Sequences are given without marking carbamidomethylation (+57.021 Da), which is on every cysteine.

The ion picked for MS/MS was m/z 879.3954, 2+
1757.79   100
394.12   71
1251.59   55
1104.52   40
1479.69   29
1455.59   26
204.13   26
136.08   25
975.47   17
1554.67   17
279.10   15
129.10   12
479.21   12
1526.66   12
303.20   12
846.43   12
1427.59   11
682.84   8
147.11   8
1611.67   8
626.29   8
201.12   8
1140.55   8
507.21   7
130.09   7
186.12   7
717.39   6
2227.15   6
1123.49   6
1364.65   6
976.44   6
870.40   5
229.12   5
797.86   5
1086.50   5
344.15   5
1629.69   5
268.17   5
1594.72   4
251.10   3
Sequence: YDDLFEEEREEVGK
How sure: 99%
Mods: none
Calculated mass: 1756.7792 Da
From protein: Cytochrome b-c1 complex subunit 7 (BJF96_g2633, A0A2J8DCP9)
Neutral mass: 1756.776 Da
Order not fixed by the main ion series: R9-E11
Identified fragments:
129.10: y1-H2O
130.09: y1-NH3
136.08: Y immonium
147.11: y1
186.12: y2-H2O
201.12: int. DL-CO
204.13: y2
229.12: int. DL
251.10: a2
279.10: b2
303.20: y3
344.15: int. DDL
394.12: b3
479.21: a4
507.21: b4
626.29: y10²⁺
682.84: y11²⁺
717.39: y6
797.86: y13²⁺
846.43: y7
870.40: prec-H2O²⁺
975.47: y8
1086.50: y9-H2O
1104.52: y9
1251.59: y10
1364.65: y11
1427.59: a11
1455.59: b11
1479.69: y12
1526.66: a12
1554.67: b12
1594.72: y13
1611.67: b13
1757.79: prec

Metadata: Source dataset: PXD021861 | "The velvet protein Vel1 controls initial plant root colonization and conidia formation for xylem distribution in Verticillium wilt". Sample source (organism): Verticillium dahliae JR2. Recorded for this sample: strain: JR2; material: mycelium; medium: potato dextrose medium; time: 72 h growth; extract: GFP-Trap affinity pull-down. Peptides were generated by digestion with trypsin. The data come from Q Exactive HF. The software merged each recognised isotope cluster into one peak at charge 1.